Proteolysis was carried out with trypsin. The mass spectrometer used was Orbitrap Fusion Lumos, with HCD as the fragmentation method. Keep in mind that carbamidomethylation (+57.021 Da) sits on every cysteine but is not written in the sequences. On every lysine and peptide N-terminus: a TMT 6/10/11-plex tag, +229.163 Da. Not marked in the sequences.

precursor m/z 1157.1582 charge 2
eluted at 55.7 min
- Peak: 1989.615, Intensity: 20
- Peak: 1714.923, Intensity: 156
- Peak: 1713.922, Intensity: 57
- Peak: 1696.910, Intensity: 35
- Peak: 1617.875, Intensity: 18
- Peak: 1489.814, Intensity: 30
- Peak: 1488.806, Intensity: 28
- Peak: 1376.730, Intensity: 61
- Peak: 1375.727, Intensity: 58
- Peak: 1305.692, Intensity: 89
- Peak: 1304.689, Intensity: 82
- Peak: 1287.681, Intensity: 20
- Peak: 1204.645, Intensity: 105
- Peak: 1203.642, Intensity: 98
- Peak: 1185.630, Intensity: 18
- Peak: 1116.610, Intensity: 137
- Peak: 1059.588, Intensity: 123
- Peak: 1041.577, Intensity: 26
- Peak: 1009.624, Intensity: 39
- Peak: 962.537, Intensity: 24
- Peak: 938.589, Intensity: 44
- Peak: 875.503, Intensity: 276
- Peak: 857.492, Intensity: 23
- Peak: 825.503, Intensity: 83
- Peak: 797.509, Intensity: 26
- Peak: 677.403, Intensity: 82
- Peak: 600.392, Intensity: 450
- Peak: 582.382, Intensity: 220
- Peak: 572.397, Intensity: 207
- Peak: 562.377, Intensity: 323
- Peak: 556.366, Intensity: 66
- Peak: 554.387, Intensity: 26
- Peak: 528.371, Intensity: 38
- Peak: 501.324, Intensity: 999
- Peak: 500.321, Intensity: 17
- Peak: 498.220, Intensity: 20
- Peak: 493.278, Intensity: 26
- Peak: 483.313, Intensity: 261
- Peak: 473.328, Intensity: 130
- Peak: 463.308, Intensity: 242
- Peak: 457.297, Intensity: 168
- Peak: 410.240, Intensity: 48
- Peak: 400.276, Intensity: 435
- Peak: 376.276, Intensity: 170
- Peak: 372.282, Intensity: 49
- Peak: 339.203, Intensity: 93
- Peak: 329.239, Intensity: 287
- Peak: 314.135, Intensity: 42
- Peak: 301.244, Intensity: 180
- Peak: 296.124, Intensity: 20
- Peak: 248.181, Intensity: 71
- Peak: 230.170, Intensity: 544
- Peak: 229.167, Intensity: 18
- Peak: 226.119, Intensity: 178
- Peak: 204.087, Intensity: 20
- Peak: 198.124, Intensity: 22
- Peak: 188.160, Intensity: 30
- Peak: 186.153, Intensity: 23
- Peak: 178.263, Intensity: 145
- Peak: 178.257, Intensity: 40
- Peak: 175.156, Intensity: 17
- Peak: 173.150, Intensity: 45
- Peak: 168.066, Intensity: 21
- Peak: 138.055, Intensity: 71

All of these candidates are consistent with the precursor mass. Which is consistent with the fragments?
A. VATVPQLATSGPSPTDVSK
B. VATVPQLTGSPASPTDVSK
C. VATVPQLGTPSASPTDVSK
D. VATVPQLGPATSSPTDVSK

(A)
Ion matches (b and y): 20 for A, 15 for B, 15 for C and 15 for D.

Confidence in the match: 0.99
Identified fragments: int PQ-CO 198.12, int PQ 226.12, cleaved tag 230.17, int PTD-H2O 296.12, a1 301.24, int PTD 314.14, b1 329.24, int PQL 339.20, a2 372.28, y1 376.28, b2 400.28, int PQLA 410.24, y2 463.31, a3 473.33, b3-H2O 483.31, int PSPTD 498.22, b3 501.32, y3 562.38, a4 572.40, b4-H2O 582.38, b4 600.39, y4 677.40, a6 797.51, b6 825.50, y6-H2O 857.49, y6 875.50, b7 938.59, y7 962.54, b8 1009.62, y8-H2O 1041.58, y8 1059.59, y9 1116.61, y10-H2O 1185.63, y10 1203.64, y10 iso1 1204.65, y11 1304.69, y11 iso1 1305.69, y12 1375.73, y12 iso1 1376.73, y13 1488.81, y13 iso1 1489.81, y15-NH3 1696.91, y15 1713.92